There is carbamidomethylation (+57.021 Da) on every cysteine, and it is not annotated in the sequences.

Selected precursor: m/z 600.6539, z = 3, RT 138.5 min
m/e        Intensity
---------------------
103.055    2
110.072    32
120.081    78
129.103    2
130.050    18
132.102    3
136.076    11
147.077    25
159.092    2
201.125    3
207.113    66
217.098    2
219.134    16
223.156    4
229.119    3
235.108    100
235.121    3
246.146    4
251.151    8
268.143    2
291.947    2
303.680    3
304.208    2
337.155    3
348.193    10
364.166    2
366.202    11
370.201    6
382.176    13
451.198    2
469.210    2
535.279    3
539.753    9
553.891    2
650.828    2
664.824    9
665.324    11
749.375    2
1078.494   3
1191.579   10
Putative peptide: HLHFVDVDDLHIIVQ
Estimated probability: 0.99
Modified residues: none
Chemical formula: C83H126N22O23
Precursor mass error: +1.8 ppm
Matched intensity: 46%
Cleavages seen: 8 of 14
Source protein: von Willebrand factor A domain-containing protein 1 (VWA1, Q6PCB0)
Position in protein: 189-203
Organism: Homo sapiens
Measured neutral mass: 1798.940 Da
Termini: one end was not made by the enzyme
Matched peaks:
147.077	y(1)
246.146	y(2)
251.151	b(2)
535.279	b(4)
268.143	b(4)^2
749.375	b(6)
1078.494	b(9)
539.753	b(9)^2
1191.579	b(10)
664.824	b(11)^2
130.050	y(1)-17
229.119	y(2)-17
370.201	b(3)-18
223.156	a(2)
110.072	H immonium
120.081	F immonium
665.324	b(11)^2 13C

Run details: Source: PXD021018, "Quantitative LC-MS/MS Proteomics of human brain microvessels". In terms of species, the sample is from Homo sapiens. Label-free quantitative proteomics of microvessels isolated from human brain samples to measure drug-metabolizing enzymes, transporters and other proteins for use in physiologically based pharmacokinetic models. The samples are individual donor brains. Sample details: material: brain microvessels; extract: tryptic peptides (FASP). For digestion, trypsin was used. Instrument and fragmentation method: Q Exactive HF, HCD.